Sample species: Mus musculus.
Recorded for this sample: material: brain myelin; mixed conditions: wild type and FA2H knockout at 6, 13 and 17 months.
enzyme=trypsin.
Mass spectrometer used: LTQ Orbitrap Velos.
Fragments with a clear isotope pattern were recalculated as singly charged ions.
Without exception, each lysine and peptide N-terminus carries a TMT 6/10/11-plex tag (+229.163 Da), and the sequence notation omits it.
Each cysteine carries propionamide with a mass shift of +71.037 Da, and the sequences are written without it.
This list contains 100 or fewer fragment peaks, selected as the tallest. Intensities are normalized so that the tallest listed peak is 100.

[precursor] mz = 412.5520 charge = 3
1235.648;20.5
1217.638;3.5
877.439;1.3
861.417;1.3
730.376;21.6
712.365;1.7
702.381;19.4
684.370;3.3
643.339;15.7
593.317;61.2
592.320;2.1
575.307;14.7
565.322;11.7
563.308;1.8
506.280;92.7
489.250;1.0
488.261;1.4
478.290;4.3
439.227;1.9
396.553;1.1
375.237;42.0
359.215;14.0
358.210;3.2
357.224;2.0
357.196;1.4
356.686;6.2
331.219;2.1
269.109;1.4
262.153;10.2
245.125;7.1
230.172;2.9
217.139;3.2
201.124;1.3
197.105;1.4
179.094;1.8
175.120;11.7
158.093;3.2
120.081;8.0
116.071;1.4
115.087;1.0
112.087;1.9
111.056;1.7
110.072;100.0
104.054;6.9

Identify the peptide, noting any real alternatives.
EFSHMLSR, 90%; EHFSFSPR, 5%

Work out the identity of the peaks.
104.05 [imm(M)]; 110.07 [imm(H)]; 112.09 [imm(R-17)]; 120.08 [imm(F)]; 158.09 [y1-17]; 175.12 [y1]; 201.12 [int(LS)]; 230.17 [tag ion]; 245.13 [y2-17]; 262.15 [y2]; 269.11 [int(HM)]; 331.22 [a1]; 356.69 [b4-18^2]; 357.22 [y3-18]; 358.21 [y3-17]; 359.22 [b1]; 375.24 [y3]; 439.23 [y7^2]; 478.29 [a2]; 489.25 [y4-17]; 506.28 [b2]; 565.32 [a3]; 575.31 [b3-18]; 593.32 [b3]; 643.34 [y5]; 702.38 [a4]; 712.37 [b4-18]; 730.38 [b4]; 861.42 [b5]; 877.44 [y7]; 1235.65 [p]

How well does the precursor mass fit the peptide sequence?
Expected m/z 412.5517; deviation +0.8 ppm.

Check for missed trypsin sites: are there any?
Count: 0.

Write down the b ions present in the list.
b1, b2, b3, b4 and b5.